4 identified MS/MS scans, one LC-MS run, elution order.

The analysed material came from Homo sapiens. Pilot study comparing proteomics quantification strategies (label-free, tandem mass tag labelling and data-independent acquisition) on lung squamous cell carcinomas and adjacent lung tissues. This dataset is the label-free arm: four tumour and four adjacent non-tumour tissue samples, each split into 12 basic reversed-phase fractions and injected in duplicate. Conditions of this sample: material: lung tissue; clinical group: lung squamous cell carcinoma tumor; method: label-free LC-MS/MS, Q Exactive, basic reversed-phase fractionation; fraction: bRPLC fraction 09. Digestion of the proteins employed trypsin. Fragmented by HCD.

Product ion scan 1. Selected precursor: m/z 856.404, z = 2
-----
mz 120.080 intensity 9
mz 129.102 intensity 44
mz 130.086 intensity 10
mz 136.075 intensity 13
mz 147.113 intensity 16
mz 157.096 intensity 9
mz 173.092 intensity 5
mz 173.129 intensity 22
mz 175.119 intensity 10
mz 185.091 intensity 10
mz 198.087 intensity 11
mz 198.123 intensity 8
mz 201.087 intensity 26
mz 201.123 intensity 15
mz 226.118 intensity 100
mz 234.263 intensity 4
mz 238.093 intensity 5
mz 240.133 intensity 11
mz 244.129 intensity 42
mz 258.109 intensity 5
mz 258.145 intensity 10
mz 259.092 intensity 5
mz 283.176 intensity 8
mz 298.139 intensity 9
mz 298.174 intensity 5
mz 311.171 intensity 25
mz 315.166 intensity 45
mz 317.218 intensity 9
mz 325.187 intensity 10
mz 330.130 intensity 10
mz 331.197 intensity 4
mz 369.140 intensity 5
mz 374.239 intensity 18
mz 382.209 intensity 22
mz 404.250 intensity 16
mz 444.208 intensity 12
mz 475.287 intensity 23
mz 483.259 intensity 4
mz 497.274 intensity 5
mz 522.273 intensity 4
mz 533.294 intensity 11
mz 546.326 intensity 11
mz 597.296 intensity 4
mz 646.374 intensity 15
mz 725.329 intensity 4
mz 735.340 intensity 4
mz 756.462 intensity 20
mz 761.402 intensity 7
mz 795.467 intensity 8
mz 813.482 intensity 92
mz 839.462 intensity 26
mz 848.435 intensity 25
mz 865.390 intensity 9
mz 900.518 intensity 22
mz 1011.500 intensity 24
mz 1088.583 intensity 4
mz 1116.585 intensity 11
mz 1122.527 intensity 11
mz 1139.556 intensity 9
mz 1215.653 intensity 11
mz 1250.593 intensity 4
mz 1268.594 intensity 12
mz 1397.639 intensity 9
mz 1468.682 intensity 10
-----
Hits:
1. [Carbamyl]-SIAEEQYSDLEKEK (confidence 99%)
Annotated peaks:
- y1-18, 129.102
- y1-17, 130.086
- imm. Y, 136.075
- y1, 147.113
- internal AE-28, 173.092
- internal AE, 201.087
- b2-18, 226.118
- b2, 244.129
- internal EQ, 258.109
- y2-18, 258.145
- internal EE, 259.092
- b3, 315.166
- internal AEE, 330.130
- y3, 404.250
- b4, 444.208
- y4, 533.294
- y5, 646.374
- y6, 761.402
- y7, 848.435
- y8, 1011.500
- y9-17, 1122.527
- y9, 1139.556
- y10-18, 1250.593
- y10, 1268.594
- y11, 1397.639
- y12, 1468.682

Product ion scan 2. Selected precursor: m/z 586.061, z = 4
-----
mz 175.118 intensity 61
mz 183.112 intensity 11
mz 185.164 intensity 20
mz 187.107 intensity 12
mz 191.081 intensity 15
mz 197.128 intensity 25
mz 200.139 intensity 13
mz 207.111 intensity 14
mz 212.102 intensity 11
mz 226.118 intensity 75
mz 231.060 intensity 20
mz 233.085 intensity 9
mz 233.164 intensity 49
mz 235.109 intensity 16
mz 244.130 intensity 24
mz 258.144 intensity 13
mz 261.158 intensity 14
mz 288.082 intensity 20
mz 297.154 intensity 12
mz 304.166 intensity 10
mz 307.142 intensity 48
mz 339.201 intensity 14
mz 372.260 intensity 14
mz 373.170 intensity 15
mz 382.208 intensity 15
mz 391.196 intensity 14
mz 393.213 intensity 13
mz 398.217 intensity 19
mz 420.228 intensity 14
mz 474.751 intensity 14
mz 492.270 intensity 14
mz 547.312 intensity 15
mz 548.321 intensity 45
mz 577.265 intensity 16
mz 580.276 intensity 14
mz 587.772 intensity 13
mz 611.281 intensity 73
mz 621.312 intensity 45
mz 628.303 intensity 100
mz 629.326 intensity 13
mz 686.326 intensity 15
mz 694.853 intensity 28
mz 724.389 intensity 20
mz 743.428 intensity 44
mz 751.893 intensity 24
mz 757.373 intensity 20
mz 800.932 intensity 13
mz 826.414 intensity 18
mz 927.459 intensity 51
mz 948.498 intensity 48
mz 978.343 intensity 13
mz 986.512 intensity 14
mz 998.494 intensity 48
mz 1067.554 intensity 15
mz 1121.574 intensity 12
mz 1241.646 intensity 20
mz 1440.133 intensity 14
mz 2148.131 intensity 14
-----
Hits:
1. [Carbamyl]-DKLNNLVLFDKATYDKLC[Carbamidomethyl]K (confidence 99%)
Annotated peaks:
- y2, 307.142
- b3-18, 382.208
- internal FDK, 391.196
- y3, 420.228
- y4, 548.321
- b5-17, 611.281
- y10^2, 621.312
- b5, 628.303
- y11-17^2, 686.326
- y11^2, 694.853
- y13^2, 800.932
- y6, 826.414
- y7, 927.459
- y8, 998.494

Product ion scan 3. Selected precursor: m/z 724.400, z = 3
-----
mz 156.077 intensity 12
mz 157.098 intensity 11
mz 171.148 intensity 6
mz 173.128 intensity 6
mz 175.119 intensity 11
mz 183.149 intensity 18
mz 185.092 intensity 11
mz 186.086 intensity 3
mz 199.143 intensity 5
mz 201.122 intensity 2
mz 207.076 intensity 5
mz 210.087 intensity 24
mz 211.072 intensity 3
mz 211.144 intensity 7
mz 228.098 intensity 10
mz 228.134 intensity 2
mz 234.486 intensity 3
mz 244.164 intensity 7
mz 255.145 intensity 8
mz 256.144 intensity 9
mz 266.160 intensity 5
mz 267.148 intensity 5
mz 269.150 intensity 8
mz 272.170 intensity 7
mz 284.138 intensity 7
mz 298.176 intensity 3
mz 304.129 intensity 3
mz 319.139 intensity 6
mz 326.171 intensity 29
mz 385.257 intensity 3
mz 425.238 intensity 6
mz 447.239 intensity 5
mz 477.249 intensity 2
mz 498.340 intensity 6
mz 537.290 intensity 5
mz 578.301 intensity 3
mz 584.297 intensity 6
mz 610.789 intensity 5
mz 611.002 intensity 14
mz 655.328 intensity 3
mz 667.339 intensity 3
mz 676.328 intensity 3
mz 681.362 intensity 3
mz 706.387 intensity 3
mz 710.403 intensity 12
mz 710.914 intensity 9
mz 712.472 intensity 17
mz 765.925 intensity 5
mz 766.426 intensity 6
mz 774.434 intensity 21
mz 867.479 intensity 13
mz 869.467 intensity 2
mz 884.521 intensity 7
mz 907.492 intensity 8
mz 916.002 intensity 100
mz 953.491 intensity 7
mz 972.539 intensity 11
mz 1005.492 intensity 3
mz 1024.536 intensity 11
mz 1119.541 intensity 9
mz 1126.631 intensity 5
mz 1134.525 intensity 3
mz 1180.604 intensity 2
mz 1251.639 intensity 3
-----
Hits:
1. [Carbamyl]-SPLPWQHRLEGDTLIIPR (confidence 90%)
Annotated peaks:
- y1, 175.119
- internal PL-28, 183.149
- b2-18, 210.087
- internal PL, 211.144
- b2, 228.098
- y2-17, 255.145
- internal PW-28, 256.144
- y2, 272.170
- internal PW, 284.138
- y3, 385.257
- y4, 498.340
- y15^3, 611.002
- y12^2, 710.403
- y6, 712.472
- y13-17^2, 765.925
- y13-17^2 13C, 766.426
- y13^2, 774.434
- y14^2, 867.479
- y8, 884.521
- y15-17^2, 907.492
- y15^2, 916.002
- y16^2, 972.539
- y10, 1126.631

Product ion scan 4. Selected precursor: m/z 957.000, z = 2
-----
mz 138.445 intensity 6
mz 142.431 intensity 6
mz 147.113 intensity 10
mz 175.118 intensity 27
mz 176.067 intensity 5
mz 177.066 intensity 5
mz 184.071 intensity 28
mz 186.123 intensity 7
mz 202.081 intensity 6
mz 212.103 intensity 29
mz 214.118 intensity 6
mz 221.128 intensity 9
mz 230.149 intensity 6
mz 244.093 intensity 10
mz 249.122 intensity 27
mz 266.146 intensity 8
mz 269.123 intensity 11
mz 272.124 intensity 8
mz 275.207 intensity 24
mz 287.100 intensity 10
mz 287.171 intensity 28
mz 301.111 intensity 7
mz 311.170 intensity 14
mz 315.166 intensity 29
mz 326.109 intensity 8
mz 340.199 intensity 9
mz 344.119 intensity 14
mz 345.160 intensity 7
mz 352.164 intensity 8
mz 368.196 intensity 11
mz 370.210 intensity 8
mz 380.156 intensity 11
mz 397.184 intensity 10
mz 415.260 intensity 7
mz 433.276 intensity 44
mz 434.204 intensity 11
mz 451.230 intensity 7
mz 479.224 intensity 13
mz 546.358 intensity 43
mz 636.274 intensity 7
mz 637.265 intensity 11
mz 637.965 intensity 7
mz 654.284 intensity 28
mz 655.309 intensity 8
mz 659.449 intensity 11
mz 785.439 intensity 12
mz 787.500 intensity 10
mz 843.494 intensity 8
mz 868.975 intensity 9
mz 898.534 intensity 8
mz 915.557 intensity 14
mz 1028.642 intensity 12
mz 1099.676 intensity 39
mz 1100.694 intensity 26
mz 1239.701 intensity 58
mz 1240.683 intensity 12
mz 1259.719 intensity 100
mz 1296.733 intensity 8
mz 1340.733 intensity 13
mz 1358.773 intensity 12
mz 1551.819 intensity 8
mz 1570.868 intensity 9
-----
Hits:
1. [Carbamyl]-DQGPNVC[Carbamidomethyl]ALQQILGTKK (confidence 99%)
Annotated peaks:
- y1, 147.113
- internal NV-28, 186.123
- internal PN, 212.103
- internal NV, 214.118
- internal TK, 230.149
- internal GPN, 269.123
- y2, 275.207
- b2, 287.100
- internal GTK, 287.171
- internal PNV, 311.170
- b3-18, 326.109
- b3, 344.119
- internal C[Carbamidomethyl]AL, 345.160
- internal LQQ, 370.210
- internal QGPN, 397.184
- y4-18, 415.260
- y4, 433.276
- y5, 546.358
- b6-18, 636.274
- b6, 654.284
- y6, 659.449
- y14^2, 785.439
- y7, 787.500
- y16-18^2, 868.975
- y8-17, 898.534
- y8, 915.557
- y9, 1028.642
- y10, 1099.676
- y11, 1259.719
- y12, 1358.773